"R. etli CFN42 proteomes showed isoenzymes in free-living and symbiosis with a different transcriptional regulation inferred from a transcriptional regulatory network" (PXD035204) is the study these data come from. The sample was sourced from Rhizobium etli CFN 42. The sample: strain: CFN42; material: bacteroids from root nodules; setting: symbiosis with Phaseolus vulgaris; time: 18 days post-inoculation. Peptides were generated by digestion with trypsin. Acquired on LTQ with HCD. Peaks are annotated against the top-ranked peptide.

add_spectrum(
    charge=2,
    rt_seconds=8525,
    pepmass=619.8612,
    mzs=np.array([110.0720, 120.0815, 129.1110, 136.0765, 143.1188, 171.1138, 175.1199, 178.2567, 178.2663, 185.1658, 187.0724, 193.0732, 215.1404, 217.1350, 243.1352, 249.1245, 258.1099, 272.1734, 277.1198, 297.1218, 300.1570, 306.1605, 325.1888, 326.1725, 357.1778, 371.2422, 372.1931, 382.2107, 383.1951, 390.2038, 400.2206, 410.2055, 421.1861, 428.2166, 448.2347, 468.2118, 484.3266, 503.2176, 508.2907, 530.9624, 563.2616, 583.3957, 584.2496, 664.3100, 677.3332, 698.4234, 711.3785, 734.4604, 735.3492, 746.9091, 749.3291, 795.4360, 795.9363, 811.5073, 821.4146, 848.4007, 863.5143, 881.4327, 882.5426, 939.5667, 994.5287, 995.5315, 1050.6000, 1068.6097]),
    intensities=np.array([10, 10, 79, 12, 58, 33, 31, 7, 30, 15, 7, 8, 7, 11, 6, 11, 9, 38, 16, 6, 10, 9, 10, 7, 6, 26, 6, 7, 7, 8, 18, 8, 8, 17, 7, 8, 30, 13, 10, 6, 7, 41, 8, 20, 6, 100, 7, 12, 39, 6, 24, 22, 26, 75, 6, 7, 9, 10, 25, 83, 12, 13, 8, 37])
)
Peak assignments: y1 175.12; y2 272.17; y3 371.24; y4 484.33; y5 583.40; y6 698.42; y7 811.51; y8 882.54; y9 939.57; y10 1068.61; b2 171.11; b3 300.16; b4 357.18; b5 428.22; y10-H2O 1050.60; b5-H2O 410.21; a2 143.12; a5 400.22; internal EG 187.07; internal LE-CO 215.14; internal LE 243.14; internal EGA 258.11
Call: GLEGAIDVIVPR (confidence 99%)
Precursor error: +3.9 ppm
Matched intensity: 55%
Bonds covered: 10 of 11
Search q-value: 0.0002
From protein: Gamma-glutamyl phosphate reductase (proA, Q2K2X4)
Position in protein: 203-214
Protein's organism: Rhizobium etli
Stretches of unproven order: G1-L2